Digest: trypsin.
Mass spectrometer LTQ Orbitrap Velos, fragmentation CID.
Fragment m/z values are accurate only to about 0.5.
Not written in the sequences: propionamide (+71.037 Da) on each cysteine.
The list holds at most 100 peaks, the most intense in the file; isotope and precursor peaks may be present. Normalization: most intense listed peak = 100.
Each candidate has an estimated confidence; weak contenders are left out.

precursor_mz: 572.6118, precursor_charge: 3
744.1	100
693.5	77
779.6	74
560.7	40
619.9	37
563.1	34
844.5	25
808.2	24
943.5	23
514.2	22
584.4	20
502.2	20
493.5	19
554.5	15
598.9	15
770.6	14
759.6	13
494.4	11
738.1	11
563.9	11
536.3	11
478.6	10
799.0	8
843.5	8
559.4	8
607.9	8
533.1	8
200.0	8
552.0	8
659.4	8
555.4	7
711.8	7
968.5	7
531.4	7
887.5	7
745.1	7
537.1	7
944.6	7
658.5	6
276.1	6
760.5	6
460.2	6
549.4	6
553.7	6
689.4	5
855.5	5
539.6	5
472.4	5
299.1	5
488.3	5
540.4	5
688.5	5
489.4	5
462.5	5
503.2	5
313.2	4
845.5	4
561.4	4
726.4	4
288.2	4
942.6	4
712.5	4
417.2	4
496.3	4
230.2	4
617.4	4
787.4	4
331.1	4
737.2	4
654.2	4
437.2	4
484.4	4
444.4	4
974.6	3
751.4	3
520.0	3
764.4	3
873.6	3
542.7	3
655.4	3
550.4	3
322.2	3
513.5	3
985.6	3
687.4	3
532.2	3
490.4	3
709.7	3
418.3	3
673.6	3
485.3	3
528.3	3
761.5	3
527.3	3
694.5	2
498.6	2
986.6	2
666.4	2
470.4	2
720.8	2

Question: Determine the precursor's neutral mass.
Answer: Take the m/z, subtract 1.00728, multiply what remains by 3, and you get 1714.814 Da.

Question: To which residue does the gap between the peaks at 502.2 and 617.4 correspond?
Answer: A gap of 115.2 fits aspartate (D), residue mass 115.0.

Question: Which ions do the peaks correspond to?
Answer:
* 276.1 = y2 +TR
* 502.2 = y4 +PE
* 617.4 = y5 +D
* 584.4 = y10++
* 619.9 = y11++ +A
* 693.5 = y12++ +F
* 744.1 = y13++ +T
* 779.6 = y14++ +A
* 808.2 = y15++ +G
* 230.2 = b3 +TGA
* 331.1 = b4 +T
* 607.9 = b12++
* 799.0 = y15-H2O++
* 598.9 = b12-H2O++
* 503.2 = y4 isotope

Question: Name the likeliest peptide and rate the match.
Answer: TGATFAGTTYKDPETR [near certain]